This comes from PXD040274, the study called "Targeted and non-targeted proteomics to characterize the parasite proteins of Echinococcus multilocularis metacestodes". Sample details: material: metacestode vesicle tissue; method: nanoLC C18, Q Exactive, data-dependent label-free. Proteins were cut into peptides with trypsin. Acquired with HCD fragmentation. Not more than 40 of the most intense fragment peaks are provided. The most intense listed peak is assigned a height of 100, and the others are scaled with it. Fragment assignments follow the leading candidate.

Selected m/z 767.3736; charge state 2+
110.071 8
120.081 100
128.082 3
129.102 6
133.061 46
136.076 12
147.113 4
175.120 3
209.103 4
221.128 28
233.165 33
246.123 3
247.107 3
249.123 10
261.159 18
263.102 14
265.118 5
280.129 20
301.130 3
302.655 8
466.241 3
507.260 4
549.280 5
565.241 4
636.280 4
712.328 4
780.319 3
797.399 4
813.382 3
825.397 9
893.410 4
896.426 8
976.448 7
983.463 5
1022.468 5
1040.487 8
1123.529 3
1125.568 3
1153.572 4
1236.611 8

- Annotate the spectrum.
  m/z 133.06: y1
m/z 280.13: y2
m/z 261.16: b2
m/z 825.40: b6
m/z 896.43: b7
m/z 983.46: b8
m/z 1040.49: b9
m/z 1153.57: b10
m/z 263.10: y2-NH3
m/z 507.26: b4-H2O
m/z 1022.47: b9-H2O
m/z 1236.61: b11-H2O
m/z 233.17: a2
m/z 797.40: a6
m/z 1125.57: a10
m/z 209.10: internal-HA
m/z 221.13: internal-TF-CO
m/z 247.11: internal-YT-H2O
m/z 249.12: internal-TF
m/z 265.12: internal-YT
m/z 301.13: internal-YH
m/z 565.24: internal-YTYH
m/z 110.07: H immonium
m/z 120.08: F immonium
m/z 136.08: Y immonium

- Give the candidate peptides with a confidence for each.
  IFYTYHASGLTFN (99%)

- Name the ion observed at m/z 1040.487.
  m/z 1040.487, ion b9, the first 9 residues (IFYTYHASG), charge 1+.